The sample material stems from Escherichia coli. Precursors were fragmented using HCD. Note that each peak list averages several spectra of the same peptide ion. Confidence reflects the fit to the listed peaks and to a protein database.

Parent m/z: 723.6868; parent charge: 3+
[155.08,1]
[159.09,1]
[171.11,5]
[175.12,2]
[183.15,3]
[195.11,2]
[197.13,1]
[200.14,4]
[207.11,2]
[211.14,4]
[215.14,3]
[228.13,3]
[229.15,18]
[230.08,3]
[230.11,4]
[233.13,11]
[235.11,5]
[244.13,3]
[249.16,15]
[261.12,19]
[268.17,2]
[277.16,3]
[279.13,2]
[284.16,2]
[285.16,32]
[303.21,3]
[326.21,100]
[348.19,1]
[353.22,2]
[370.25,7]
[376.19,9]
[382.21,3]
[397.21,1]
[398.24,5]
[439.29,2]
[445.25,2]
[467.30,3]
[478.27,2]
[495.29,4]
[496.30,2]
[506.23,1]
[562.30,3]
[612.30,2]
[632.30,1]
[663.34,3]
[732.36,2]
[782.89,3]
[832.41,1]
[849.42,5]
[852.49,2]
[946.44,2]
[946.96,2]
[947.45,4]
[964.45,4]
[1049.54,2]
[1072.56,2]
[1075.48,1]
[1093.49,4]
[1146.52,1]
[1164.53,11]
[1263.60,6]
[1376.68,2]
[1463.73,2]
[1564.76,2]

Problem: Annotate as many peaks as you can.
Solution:
303.21: y2
562.30: y5
663.34: y6
849.42: y7
964.45: y8
1093.49: y9
1164.53: y10
1263.60: y11
632.30: y11++
1376.68: y12
732.36: y13++
1564.76: y14
782.89: y14++
946.96: y17++
277.16: b2
506.23: b4
946.44: y8-H2O
1075.48: y9-H2O
1146.52: y10-H2O
249.16: a2
159.09: Imm-W
947.45: y17++ isotope

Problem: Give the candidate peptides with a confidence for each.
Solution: YLNDVTSLVAEDWTSGDRK
Confidence: almost certain, 99%

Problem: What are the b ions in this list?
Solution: b2 and b4.

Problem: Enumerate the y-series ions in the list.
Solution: y2, y5, y6, y7, y8, y9, y10, y11, y12, y13, y14 and y17.